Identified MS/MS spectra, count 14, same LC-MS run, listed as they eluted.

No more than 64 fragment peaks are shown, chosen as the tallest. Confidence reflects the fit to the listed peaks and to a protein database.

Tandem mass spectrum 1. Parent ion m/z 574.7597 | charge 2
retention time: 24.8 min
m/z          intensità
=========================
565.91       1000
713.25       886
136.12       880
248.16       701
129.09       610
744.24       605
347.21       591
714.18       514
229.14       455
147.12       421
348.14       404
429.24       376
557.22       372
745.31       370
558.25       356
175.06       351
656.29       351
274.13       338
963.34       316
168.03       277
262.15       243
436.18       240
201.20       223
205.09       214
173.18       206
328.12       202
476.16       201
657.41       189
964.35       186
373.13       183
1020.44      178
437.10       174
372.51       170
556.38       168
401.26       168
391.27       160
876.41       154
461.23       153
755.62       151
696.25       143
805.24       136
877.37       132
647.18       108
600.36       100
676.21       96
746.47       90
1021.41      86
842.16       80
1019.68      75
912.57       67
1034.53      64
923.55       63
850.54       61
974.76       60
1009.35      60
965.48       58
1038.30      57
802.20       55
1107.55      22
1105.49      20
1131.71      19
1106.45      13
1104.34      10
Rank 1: QGSYGGYFNR
Reliability: 99%
Alternatives: nothing close
Peaks accounted for: 175.06 y1 | 656.29 y5 | 713.25 y6 | 876.41 y7 | 963.34 y8 | 1020.44 y9 | 168.03 b2-H2O | 476.16 b5-NH3 | 842.16 b8-H2O | 436.18 b4 or y3 | 696.25 b7-NH3 or y6-NH3 | 565.91 prec-H2O++ | 136.12 immonium Y | 657.41 y5 M+1 | 714.18 y6 M+1 | 964.35 y8 M+1 | 1021.41 y9 M+1

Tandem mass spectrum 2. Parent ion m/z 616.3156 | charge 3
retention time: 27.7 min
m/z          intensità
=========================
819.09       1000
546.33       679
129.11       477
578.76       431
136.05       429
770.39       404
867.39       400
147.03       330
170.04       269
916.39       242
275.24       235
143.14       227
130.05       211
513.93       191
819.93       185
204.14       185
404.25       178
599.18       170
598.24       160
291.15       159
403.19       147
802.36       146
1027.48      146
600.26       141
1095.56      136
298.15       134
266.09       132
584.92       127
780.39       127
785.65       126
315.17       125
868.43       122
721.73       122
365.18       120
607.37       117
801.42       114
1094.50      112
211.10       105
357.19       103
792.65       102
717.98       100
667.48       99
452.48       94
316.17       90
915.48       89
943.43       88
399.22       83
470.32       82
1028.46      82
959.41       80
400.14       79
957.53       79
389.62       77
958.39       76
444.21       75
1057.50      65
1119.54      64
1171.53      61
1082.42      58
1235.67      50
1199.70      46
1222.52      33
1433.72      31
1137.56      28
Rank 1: IPPPNEPRDVVDDAGAGK
Reliability: 99%
Alternatives: nothing close
Peaks accounted for: 147.03 y1 | 204.14 y2 | 275.24 y3 | 403.19 y5 | 1199.70 y12 | 721.73 y14++ | 770.39 y15++ | 513.93 y15+++ | 819.09 y16++ | 546.33 y16+++ | 867.39 y17++ | 578.76 y17+++ | 211.10 b2 | 129.11 y1-H2O | 315.17 y4-NH3

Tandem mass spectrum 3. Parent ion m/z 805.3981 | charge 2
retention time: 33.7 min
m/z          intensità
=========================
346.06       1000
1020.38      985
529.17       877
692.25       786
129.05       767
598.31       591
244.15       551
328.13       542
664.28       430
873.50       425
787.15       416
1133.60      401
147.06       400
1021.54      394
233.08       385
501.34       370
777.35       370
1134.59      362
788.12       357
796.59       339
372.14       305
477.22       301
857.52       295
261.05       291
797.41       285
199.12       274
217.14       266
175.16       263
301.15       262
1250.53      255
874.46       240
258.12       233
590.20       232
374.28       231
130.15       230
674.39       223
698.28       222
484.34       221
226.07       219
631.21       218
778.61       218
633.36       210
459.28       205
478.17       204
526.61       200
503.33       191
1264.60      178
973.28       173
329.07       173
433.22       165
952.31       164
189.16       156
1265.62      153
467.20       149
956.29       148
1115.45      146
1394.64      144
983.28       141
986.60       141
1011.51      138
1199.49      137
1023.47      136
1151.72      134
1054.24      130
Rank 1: DTEMLFNQEQVKK
Reliability: 99%
Alternatives: nothing close
Peaks accounted for: 147.06 y1 | 374.28 y3 | 631.21 y5 | 873.50 y7 | 1020.38 y8 | 1133.60 y9 | 1264.60 y10 | 217.14 b2 | 346.06 b3 | 477.22 b4 | 590.20 b5 | 129.05 y1-H2O | 258.12 y2-NH3 | 484.34 y4-H2O | 199.12 b2-H2O | 328.13 b3-H2O | 189.16 a2 | 796.59 prec-H2O++ | 874.46 y7 M+1 | 1021.54 y8 M+1 | 1134.59 y9 M+1 | 1265.62 y10 M+1

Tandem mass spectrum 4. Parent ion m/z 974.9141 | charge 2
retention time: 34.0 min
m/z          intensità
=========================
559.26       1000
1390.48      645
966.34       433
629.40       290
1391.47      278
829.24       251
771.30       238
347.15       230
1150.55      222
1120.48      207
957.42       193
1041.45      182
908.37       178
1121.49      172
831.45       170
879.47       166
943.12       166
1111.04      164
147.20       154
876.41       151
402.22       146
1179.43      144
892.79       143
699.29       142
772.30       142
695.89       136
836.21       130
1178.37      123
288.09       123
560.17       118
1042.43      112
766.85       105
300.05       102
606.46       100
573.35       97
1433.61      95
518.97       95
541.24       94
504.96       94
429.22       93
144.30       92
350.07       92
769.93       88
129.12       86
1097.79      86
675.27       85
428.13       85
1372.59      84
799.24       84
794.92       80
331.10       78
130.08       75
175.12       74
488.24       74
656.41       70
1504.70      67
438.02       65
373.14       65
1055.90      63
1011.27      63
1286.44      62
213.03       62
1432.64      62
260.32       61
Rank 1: (ac)-MNGTMDHPDHPDPDSIK
Reliability: 99%
Alternatives: nothing close
Peaks accounted for: 147.20 y1 | 260.32 y2 | 347.15 y3 | 559.26 y5 | 771.30 y7 | 908.37 y8 | 1120.48 y10 | 1372.59 y12 | 831.45 y15++ | 288.09 b2 | 829.24 b7 | 1041.45 b9 | 1178.37 b10 | 1390.48 b12 | 695.89 b12++ | 129.12 y1-H2O | 541.24 y5-H2O | 656.41 y6-H2O | 879.47 y16-H2O++ | 428.13 b4-H2O | 429.22 b4-NH3 | 675.27 b6-NH3 | 966.34 prec-H2O++ | 772.30 y7 M+1 | 1042.43 b9 M+1 | 1121.49 y10 M+1 | 1391.47 b12 M+1

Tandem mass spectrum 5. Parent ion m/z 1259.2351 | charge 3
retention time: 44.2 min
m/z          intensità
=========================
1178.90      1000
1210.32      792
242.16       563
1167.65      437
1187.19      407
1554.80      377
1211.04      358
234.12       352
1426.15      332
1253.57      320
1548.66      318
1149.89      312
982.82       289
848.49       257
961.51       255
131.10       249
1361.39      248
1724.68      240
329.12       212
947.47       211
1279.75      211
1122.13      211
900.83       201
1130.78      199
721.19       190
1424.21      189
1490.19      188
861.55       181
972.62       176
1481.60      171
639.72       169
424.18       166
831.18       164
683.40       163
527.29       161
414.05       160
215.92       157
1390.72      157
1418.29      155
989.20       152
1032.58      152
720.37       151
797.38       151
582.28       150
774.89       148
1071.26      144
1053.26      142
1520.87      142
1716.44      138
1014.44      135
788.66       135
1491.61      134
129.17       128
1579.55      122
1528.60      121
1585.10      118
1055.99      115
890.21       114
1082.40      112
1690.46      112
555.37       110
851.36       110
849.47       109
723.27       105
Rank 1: LQSPELEEEYGEKHMNGGVEEDENAIQGENSVSK
Reliability: 90%
Alternatives: nothing close
Peaks accounted for: 234.12 y2 | 720.37 y7 | 848.49 y8 | 961.51 y9 | 1032.58 y10 | 1390.72 y13 | 1279.75 y24++ | 1361.39 y25++ | 1490.19 y27++ | 1554.80 y28++ | 1724.68 y31++ | 1149.89 y31+++ | 1178.90 y32+++ | 242.16 b2 | 329.12 b3 | 555.37 b5 | 797.38 b7 | 900.83 b15++ | 1528.60 b27++ | 129.17 y1-H2O | 527.29 a5 | 1548.66 b28-H2O++ or b28-NH3++ | 1253.57 prec-H2O+++ | 849.47 y8 M+1

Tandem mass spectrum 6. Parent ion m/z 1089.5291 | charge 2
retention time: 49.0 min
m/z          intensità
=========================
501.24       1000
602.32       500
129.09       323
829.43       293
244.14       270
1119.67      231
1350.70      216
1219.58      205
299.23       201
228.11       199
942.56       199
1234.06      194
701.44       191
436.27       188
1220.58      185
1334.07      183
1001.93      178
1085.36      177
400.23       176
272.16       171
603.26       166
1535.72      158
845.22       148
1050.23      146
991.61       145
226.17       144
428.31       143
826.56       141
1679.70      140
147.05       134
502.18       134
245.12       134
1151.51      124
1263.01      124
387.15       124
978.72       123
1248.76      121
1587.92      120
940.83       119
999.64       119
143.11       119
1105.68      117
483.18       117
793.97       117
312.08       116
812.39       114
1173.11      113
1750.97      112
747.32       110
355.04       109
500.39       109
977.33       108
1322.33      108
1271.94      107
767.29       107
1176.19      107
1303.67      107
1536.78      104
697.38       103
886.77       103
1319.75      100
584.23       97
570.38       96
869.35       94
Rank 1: GVAAEAGSGQMNYIQVTPQEK
Reliability: 99%
Alternatives: nothing close
Peaks accounted for: 147.05 y1 | 501.24 y4 | 602.32 y5 | 701.44 y6 | 829.43 y7 | 942.56 y8 | 1105.68 y9 | 1219.58 y10 | 1350.70 y11 | 1535.72 y13 | 1679.70 y15 | 1750.97 y16 | 228.11 b3 | 299.23 b4 | 428.31 b5 | 387.15 y3-NH3 | 483.18 y4-H2O | 584.23 y5-H2O | 129.09 a2 | 400.23 a5 | 812.39 y7-NH3 or y14++ | 502.18 y4 M+1 | 603.26 y5 M+1 | 1220.58 y10 M+1 | 1536.78 y13 M+1

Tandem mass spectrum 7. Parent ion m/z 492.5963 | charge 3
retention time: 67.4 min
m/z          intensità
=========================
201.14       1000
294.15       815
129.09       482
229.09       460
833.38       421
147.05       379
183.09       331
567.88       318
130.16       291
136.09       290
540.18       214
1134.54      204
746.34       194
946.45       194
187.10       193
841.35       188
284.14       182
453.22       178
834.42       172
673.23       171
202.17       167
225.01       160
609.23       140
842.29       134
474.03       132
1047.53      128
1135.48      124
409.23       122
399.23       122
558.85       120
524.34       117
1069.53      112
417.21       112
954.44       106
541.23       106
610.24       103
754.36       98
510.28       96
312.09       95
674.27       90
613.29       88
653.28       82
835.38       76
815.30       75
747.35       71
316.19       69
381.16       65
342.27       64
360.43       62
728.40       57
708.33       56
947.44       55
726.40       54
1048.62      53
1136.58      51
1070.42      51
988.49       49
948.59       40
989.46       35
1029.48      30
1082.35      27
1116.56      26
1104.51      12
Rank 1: LDISTISHSIDFK
Reliability: 99%
Alternatives: nothing close
Peaks accounted for: 147.05 y1 | 294.15 y2 | 409.23 y3 | 609.23 y5 | 746.34 y6 | 833.38 y7 | 417.21 y7++ | 946.45 y8 | 474.03 y8++ | 316.19 y8+++ | 1047.53 y9 | 524.34 y9++ | 1134.54 y10 | 567.88 y10++ | 229.09 b2 | 342.27 b3 | 954.44 b9 | 129.09 y1-H2O | 728.40 y6-H2O | 815.30 y7-H2O | 1029.48 y9-H2O | 1116.56 y10-H2O | 558.85 y10-H2O++ | 201.14 a2 | 747.35 y6 M+1 | 834.42 y7 M+1 | 947.44 y8 M+1 | 1048.62 y9 M+1 | 1135.48 y10 M+1

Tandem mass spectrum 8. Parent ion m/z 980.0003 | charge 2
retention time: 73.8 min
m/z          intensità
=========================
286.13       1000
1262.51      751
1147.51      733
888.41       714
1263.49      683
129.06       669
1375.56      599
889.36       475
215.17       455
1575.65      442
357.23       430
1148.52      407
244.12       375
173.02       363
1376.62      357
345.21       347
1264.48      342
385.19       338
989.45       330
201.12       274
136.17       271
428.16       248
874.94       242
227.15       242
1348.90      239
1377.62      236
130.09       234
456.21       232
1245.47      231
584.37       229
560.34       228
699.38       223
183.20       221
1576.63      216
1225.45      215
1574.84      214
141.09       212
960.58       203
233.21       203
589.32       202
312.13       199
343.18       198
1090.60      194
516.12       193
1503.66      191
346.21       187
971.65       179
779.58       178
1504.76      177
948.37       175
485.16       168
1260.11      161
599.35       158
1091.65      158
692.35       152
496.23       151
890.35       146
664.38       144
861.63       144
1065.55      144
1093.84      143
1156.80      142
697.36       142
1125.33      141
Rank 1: TALVAQLDGTTPVCEDIGR
Reliability: 99%
Alternatives: nothing close
Peaks accounted for: 345.21 y3 | 589.32 y5 | 692.35 y6 | 888.41 y8 | 989.45 y9 | 1090.60 y10 | 1147.51 y11 | 1262.51 y12 | 1375.56 y13 | 1503.66 y14 | 1574.84 y15 | 173.02 b2 | 286.13 b3 | 385.19 b4 | 456.21 b5 | 584.37 b6 | 697.36 b7 | 1245.47 y12-NH3 | 357.23 a4 | 428.16 a5 | 889.36 y8 M+1 | 1091.65 y10 M+1 | 1148.52 y11 M+1 | 1263.49 y12 M+1 | 1376.62 y13 M+1 | 1504.76 y14 M+1

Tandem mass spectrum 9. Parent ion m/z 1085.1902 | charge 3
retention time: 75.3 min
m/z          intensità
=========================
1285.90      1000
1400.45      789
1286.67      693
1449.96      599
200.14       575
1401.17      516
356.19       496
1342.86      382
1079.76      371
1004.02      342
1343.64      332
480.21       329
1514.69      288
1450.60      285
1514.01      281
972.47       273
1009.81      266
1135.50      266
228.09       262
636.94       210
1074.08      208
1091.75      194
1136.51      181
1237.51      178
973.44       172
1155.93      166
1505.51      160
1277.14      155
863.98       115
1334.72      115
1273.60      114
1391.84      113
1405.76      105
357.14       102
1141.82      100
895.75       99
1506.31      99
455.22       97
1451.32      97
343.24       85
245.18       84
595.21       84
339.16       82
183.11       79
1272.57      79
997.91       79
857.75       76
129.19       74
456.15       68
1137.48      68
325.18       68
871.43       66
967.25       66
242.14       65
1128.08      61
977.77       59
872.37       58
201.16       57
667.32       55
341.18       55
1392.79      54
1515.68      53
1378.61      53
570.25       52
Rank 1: NLQVDNPYEINRAPDELHYTYLDTFGR
Reliability: 99%
Alternatives: nothing close
Peaks accounted for: 480.21 y4 | 595.21 y5 | 871.43 y7 | 972.47 y8 | 1135.50 y9 | 1272.57 y10 | 636.94 y10++ | 1514.69 y12 | 863.98 y14++ | 977.77 y16++ | 1155.93 y19++ | 1237.51 y20++ | 1285.90 y21++ | 1342.86 y22++ | 895.75 y22+++ | 1400.45 y23++ | 1449.96 y24++ | 1514.01 y25++ | 1009.81 y25+++ | 228.09 b2 | 356.19 b3 | 455.22 b4 | 570.25 b5 | 1141.82 b19++ | 1273.60 b21++ | 339.16 b3-NH3 | 667.32 b6-NH3 | 1378.61 b23-H2O++ | 200.14 a2 | 357.14 b3 M+1 | 973.44 y8 M+1 | 1136.51 y9 M+1 | 1515.68 y12 M+1

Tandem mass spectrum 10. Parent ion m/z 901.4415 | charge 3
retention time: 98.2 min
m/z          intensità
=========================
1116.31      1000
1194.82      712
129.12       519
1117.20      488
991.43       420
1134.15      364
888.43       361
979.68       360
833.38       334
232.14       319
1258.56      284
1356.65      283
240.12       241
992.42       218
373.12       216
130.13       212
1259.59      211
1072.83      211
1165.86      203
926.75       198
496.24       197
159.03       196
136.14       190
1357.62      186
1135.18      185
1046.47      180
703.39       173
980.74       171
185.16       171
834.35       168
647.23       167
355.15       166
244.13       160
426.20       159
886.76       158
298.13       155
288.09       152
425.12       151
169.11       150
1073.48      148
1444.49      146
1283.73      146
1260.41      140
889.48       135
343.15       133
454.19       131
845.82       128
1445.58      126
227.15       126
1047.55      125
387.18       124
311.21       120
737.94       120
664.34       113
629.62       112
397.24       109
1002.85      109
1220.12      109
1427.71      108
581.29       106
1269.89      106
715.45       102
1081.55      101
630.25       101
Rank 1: EWGVSWGERPIFPGISAWSNVDGR
Reliability: 99%
Alternatives: nothing close
Peaks accounted for: 232.14 y2 | 647.23 y6 | 833.38 y7 | 991.43 y9 | 496.24 y9++ | 581.29 y11++ | 1258.56 y12 | 703.39 y13++ | 886.76 y16++ | 979.68 y18++ | 1072.83 y19++ | 715.45 y19+++ | 1116.31 y20++ | 1165.86 y21++ | 373.12 b3 | 298.13 b2-H2O | 355.15 b3-H2O | 454.19 b4-H2O | 288.09 a2 | 630.25 y6-NH3 or y12++ | 159.03 immonium W | 834.35 y7 M+1 | 992.42 y9 M+1 | 1259.59 y12 M+1

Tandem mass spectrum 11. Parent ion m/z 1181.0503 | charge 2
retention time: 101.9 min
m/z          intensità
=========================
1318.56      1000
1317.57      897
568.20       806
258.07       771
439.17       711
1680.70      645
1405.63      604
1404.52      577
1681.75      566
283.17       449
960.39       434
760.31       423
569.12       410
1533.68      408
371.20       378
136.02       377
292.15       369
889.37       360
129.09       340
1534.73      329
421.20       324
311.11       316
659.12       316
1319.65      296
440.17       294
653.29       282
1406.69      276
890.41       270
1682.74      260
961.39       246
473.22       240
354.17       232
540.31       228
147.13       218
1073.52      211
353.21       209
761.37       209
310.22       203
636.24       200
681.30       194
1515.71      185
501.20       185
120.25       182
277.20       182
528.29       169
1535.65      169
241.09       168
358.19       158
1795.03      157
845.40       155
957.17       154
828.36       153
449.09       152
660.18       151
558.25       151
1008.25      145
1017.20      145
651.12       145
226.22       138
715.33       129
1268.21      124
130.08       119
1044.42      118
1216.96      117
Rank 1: FYQEIFESPFLAETGEYYK
Reliability: 99%
Alternatives: nothing close
Peaks accounted for: 147.13 y1 | 310.22 y2 | 473.22 y3 | 659.12 y5 | 760.31 y6 | 889.37 y7 | 960.39 y8 | 1073.52 y9 | 1317.57 y11 | 1404.52 y12 | 1533.68 y13 | 1680.70 y14 | 311.11 b2 | 439.17 b3 | 568.20 b4 | 681.30 b5 | 828.36 b6 | 1044.42 b8 | 129.09 y1-H2O | 292.15 y2-H2O | 528.29 y9-H2O++ | 1515.71 y13-H2O | 421.20 b3-H2O | 283.17 a2 | 653.29 a5 | 136.02 immonium Y | 440.17 b3 M+1 | 660.18 y5 M+1 | 761.37 y6 M+1 | 961.39 y8 M+1 | 1405.63 y12 M+1 | 1534.73 y13 M+1 | 1681.75 y14 M+1

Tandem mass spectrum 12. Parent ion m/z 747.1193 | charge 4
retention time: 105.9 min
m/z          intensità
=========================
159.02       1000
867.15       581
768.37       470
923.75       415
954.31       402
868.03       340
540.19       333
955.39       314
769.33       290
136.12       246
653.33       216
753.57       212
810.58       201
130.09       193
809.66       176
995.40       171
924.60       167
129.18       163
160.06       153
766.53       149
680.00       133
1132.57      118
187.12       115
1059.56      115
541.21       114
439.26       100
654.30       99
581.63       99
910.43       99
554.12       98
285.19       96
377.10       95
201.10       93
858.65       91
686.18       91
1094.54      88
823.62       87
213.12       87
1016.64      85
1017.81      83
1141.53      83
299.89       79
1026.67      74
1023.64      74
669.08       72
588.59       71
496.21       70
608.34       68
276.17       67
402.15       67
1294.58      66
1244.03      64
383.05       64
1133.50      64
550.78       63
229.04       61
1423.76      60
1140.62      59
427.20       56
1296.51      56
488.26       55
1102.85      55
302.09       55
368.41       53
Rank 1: SDVHDQTLVHPEFLNLWWDIYTTR
Reliability: 99%
Alternatives: nothing close
Peaks accounted for: 276.17 y2 | 377.10 y3 | 540.19 y4 | 653.33 y5 | 768.37 y6 | 954.31 y7 | 1140.62 y8 | 302.09 b3 | 439.26 b4 | 554.12 b5 | 995.40 b9 | 1132.57 b10 | 680.00 b12++ | 753.57 b13++ | 809.66 b14++ | 867.15 b15++ | 923.75 b16++ | 1016.64 b17++ | 136.12 immonium Y | 159.02 immonium W | 541.21 y4 M+1 | 654.30 y5 M+1 | 769.33 y6 M+1 | 955.39 y7 M+1 | 1133.50 b10 M+1

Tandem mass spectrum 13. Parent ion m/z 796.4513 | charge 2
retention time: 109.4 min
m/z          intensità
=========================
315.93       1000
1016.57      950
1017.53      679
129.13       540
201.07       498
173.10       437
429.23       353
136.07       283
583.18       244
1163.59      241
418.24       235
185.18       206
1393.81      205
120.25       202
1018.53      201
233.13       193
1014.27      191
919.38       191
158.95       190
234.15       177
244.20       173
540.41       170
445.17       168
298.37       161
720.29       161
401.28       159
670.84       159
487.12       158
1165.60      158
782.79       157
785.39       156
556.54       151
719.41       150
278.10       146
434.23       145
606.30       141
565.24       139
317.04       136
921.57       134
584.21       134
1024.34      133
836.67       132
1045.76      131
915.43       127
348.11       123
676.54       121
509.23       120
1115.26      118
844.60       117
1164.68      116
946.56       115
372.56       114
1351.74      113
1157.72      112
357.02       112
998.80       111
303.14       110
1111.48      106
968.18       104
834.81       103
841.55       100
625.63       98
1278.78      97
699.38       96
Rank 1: SLDLFPTVLTALSSK
Reliability: 99%
Alternatives: nothing close
Peaks accounted for: 434.23 y4 | 606.30 y6 | 719.41 y7 | 919.38 y9 | 1016.57 y10 | 1163.59 y11 | 201.07 b2 | 315.93 b3 | 429.23 b4 | 129.13 y1-H2O | 303.14 y3-H2O | 173.10 a2 | 1017.53 y10 M+1 | 1164.68 y11 M+1

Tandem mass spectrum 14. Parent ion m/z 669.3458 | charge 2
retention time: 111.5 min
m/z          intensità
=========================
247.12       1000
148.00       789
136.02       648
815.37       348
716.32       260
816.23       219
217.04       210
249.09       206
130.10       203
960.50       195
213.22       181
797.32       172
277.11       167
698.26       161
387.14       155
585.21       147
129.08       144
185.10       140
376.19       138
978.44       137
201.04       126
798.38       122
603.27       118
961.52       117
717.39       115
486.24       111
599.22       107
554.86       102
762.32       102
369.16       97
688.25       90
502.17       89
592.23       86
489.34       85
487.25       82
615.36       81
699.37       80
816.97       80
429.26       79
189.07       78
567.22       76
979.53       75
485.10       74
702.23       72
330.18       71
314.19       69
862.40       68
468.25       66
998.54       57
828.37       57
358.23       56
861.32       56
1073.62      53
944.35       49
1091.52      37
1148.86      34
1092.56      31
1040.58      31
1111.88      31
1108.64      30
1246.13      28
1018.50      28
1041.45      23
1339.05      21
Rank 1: TDIGDTLVYIVE
Reliability: 99%
Alternatives: nothing close
Peaks accounted for: 148.00 y1 | 247.12 y2 | 217.04 b2 | 330.18 b3 | 387.14 b4 | 502.17 b5 | 603.27 b6 | 716.32 b7 | 815.37 b8 | 978.44 b9 | 1091.52 b10 | 130.10 y1-H2O | 369.16 b4-H2O | 585.21 b6-H2O | 698.26 b7-H2O | 797.32 b8-H2O | 960.50 b9-H2O | 1073.62 b10-H2O | 189.07 a2 | 136.02 immonium Y | 699.37 b7-H2O M+1 | 816.23 b8 M+1 | 961.52 b9-H2O M+1 | 979.53 b9 M+1 | 1092.56 b10 M+1

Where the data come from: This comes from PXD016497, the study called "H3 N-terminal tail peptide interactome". Sample organism: Xenopus laevis. Experimental condition: material: egg extract; extract: biotinylated H3.3 N-terminal tail peptide pull-down, streptavidin beads. The digest was prepared with trypsin. These are HCD spectra acquired on Orbitrap Fusion. Fragment masses are of low resolution, good to about 0.5 m/z.